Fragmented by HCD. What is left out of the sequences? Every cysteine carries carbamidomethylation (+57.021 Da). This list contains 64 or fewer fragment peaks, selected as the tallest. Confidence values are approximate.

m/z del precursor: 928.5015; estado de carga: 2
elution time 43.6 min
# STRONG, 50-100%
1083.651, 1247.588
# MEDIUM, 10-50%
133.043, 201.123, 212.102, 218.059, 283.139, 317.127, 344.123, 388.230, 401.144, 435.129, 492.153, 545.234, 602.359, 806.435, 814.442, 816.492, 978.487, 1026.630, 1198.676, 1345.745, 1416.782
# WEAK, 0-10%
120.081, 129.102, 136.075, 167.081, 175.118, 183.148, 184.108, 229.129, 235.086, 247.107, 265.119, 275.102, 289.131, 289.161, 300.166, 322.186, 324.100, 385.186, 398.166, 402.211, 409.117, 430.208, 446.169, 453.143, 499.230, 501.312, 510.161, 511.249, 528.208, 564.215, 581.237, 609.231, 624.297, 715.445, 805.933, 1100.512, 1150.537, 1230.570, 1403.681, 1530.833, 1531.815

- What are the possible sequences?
  DLPNAFDGPITITIVNR (near certain, 99%)

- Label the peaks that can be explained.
  120.081 [imm(F)]; 175.118 [y1]; 201.123 [a2]; 283.139 [int PNA]; 289.161 [y2]; 388.230 [y3]; 430.208 [int PNAF]; 501.312 [y4]; 511.249 [b5]; 545.234 [int PNAFD]; 602.359 [y5]; 715.445 [y6]; 805.933 [y15-NH3++]; 814.442 [y15++]; 816.492 [y7]; 1026.630 [y9]; 1083.651 [y10]; 1198.676 [y11]; 1345.745 [y12]; 1416.782 [y13]; 1530.833 [y14]
Probably co-isolated: EYCGVPGDGDEELLRF, 2+, precursor 928.41. Ions: 322.186 [y2]; 453.143 [b3]; 510.161 [b4]; 609.231 [b5]; 806.435 [y6]; 978.487 [y8]; 1150.537 [y10]; 1247.588 [y11]; 1403.681 [y13]